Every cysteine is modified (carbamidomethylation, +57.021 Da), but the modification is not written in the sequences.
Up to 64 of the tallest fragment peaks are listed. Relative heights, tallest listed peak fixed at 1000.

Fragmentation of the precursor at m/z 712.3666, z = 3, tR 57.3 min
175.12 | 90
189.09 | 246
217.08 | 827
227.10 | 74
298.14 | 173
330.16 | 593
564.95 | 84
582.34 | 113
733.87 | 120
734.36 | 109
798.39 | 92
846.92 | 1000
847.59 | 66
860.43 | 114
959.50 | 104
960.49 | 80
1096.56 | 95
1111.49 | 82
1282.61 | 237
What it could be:
#1 SELLPEALGEHVYDFFLR [confident, 99%]
Formula: C100H147N23O29 | Calculated monoisotopic mass: 2134.0735 Da | Mass error: +2.1 ppm | Share of listed intensity explained: 90% | Bond coverage: 11 of 17 | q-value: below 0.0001 | Protein match: Glutamine synthetase (RAM_06190, A0A9R0NSD4) | Organism: Amycolatopsis mediterranei
Interpreted peaks: y1 (175.12) | a2 (189.09) | b2 (217.08) | int PE (227.10) | int PEA (298.14) | b3 (330.16) | y4 (582.34) | y12++ (733.87) | y13++ (798.39) | y14++ (846.92) | y6 (860.43) | y7 (959.50) | y8 (1096.56) | y10 (1282.61)

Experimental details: This one is from Amycolatopsis mediterranei S699. Sample conditions: material: cells. Peptides were produced with trypsin as the protease. The peptides were measured on Q Exactive.